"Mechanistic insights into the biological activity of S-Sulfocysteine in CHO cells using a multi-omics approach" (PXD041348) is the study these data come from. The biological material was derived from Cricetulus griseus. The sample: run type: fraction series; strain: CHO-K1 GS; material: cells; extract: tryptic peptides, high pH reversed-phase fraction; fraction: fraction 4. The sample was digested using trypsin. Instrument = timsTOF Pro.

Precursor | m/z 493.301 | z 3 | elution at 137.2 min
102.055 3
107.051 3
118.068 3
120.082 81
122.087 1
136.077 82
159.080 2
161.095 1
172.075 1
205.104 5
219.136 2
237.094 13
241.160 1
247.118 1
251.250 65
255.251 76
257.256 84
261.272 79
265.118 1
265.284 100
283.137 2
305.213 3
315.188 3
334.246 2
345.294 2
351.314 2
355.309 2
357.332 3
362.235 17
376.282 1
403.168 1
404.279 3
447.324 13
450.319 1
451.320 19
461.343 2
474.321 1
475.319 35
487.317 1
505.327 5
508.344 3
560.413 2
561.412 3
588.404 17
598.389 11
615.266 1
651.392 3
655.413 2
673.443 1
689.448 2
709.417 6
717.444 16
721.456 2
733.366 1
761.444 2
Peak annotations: [(451.320, "y1"), (598.389, "y2"), (761.444, "y3"), (362.235, "b1"), (475.319, "b2"), (588.404, "b3"), (717.444, "b4"), (447.324, "a2"), (560.413, "a3"), (689.448, "a4"), (102.055, "E immonium"), (120.082, "F immonium"), (136.077, "Y immonium"), (305.213, "intact tag")]
Suggested sequence: [+304.2071]-GLLEYFK[+304.2071]
Conf.: high, 99%
Other possibilities: none in contention
Modified residues: a TMTpro tag on the N-terminus and a TMTpro tag on K7
Share of listed intensity explained: 38%
Bond coverage: 6 of 6
Precursor neutral mass: 1476.881 Da
Residues the ladder does not order: none